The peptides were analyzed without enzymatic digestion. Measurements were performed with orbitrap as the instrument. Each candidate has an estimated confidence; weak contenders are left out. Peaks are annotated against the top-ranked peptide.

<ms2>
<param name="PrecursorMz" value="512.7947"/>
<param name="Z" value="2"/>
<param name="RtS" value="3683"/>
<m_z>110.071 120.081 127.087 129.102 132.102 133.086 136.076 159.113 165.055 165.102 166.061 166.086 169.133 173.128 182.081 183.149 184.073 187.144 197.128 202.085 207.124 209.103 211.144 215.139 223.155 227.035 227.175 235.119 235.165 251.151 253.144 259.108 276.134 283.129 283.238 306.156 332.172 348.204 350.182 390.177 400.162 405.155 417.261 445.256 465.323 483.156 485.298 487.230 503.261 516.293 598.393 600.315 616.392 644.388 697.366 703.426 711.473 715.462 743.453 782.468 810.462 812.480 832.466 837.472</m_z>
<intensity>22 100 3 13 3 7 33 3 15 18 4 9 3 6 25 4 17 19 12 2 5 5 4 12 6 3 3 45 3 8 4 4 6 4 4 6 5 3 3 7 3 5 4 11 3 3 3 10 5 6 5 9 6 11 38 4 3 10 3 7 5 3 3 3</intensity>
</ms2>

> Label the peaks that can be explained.
697.366 (y6+), 136.076 (imm. Y), 182.081 (y1+), 110.071 (imm. H), 187.144 (a2+), 197.128 (b2-H2O+), 215.139 (b2+), 445.256 (IPPH internal), 600.315 (y5+), 516.293 (PPHLA internal), 503.261 (y4+), 332.172 (PPH internal), 348.204 (PHL internal)

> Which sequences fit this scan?
ITIPPHLAY
ID confidence: 0.98
Other candidates: none

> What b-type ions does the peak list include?
b2.

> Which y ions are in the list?
y1, y4, y5 and y6.

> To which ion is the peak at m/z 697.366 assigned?
You are looking at y6+ at m/z 697.366, which corresponds to the last 6 residues (PPHLAY), charge 1+.